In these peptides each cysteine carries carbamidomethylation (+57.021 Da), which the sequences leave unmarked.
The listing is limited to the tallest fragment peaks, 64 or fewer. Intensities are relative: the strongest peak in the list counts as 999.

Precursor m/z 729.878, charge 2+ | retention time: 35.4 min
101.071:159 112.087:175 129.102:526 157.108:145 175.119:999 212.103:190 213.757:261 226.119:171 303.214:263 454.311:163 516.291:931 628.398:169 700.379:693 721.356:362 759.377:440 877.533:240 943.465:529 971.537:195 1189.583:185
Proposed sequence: RLAIMDQDGANVR
Chance of being right: 90%
Other possibilities: n/a
Mods: none | Formula: C59H103N21O20S | Theoretical neutral mass: 1457.7409 Da | Observed mass: 1457.741 Da | Stretches of unproven order: R1-L2, A3-I4, M5-D6, Q7-D8, G9-V12
Interpreted peaks: y1 (175.119), y5 (516.291), y7 (759.377), y11 (1189.583), b4 (454.311), b6 (700.379), b8 (943.465), y1-H2O (157.108), precursor-NH3++ (721.356), imm(Q) (101.071), imm(R-NH3) (112.087)

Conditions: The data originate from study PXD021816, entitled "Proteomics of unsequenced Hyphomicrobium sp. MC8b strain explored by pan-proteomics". Sample source (organism): Hyphomicrobium sp. MC8b. Cell pellets lysed in LDS buffer with bead beating; short SDS-PAGE, single gel band in-gel trypsin digestion; nanoLC C18 90-min gradient on Q Exactive HF, Top20 data-dependent HCD, label-free quantification. Experimental condition: strain: MC8b; material: cells; medium: mineral minimal medium; time: exponential phase; genome: PRJEB40967. Enzymatic digestion was performed using trypsin. MS used: Q Exactive HF.